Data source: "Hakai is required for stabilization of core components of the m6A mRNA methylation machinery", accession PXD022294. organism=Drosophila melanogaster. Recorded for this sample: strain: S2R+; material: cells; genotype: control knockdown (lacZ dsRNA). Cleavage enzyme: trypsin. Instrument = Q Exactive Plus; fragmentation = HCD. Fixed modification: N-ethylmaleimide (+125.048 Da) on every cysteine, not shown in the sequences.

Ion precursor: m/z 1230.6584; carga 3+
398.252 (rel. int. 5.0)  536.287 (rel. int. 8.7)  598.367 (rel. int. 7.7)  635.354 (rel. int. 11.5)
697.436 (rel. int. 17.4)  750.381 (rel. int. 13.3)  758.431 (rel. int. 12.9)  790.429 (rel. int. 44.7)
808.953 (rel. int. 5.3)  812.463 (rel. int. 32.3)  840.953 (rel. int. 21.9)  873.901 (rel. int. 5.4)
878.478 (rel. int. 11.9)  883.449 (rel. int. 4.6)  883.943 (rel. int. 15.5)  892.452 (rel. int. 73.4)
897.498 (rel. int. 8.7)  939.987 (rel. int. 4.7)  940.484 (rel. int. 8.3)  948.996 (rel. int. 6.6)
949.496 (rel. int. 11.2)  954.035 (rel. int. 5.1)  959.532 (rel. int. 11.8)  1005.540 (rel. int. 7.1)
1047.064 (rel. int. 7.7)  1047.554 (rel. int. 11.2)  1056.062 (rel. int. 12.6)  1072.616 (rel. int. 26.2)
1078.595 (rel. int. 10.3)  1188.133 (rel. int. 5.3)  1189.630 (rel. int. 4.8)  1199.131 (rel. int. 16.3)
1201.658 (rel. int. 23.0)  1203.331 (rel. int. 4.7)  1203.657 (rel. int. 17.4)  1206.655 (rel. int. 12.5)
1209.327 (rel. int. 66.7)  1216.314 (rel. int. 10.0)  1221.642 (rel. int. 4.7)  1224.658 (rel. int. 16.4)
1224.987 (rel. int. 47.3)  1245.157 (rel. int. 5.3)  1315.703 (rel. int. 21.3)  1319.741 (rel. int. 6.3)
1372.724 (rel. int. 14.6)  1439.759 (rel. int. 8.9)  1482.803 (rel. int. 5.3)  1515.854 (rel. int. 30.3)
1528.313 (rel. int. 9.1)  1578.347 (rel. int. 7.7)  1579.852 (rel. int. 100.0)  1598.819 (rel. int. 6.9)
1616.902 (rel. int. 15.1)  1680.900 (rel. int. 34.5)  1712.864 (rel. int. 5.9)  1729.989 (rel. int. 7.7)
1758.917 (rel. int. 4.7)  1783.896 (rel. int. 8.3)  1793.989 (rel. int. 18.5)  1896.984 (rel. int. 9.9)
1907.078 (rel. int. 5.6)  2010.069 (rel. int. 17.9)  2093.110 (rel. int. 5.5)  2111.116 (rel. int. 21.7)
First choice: RIQSIVDFIENGPENALLTPYIQSLKDVTIM(ox)R, 0.99
PTMs: oxidation on M31
Calculated monoisotopic mass: 3688.9498 Da
Error: +1.0 ppm
Intensity explained: 94%
Source protein: Eukaryotic translation initiation factor 3 subunit A (eIF3a, Q9VN25)
Protein's organism: Drosophila melanogaster
Precursor neutral mass: 3688.953 Da
Residues the ladder does not order: R1-Q3, S4-I5, P13-E14, S24-L25, T29-R32
Peak assignments: 536.287 y4, 635.354 y5, 750.381 y6, 878.478 y7, 1078.595 y9, 1206.655 y10, 1319.741 y11, 1482.803 y12, 1579.852 y13, 790.429 y13++, 1680.900 y14, 840.953 y14++, 1793.989 y15, 897.498 y15++, 1907.078 y16, 954.035 y16++, 1188.133 y21++, 1245.157 y22++, 1439.759 y25++, 398.252 b3, 598.367 b5, 697.436 b6, 812.463 b7, 959.532 b8, 1072.616 b9, 1201.658 b10, 1315.703 b11, 1372.724 b12, 1598.819 b14, 1712.864 b15, 1783.896 b16, 892.452 b16++, 1896.984 b17, 948.996 b17++, 2010.069 b18, 1005.540 b18++, 2111.116 b19, 1056.062 b19++, 1528.313 b27++, 1189.630 y10-NH3, 1515.854 y13-CH4SO, 758.431 y13-CH4SO++, 1616.902 y14-CH4SO, 808.953 y14-CH4SO++, 1729.989 y15-CH4SO, 1758.917 y31-NH3++, 883.449 b16-H2O++, 883.943 b16-NH3++, 939.987 b17-H2O++, 940.484 b17-NH3++, 2093.110 b19-H2O, 1047.064 b19-H2O++, 1047.554 b19-NH3++, 1209.327 precursor-CH4SO+++, 1224.658 precursor-H2O+++, 1224.987 precursor-NH3+++, 949.496 b17++ iso1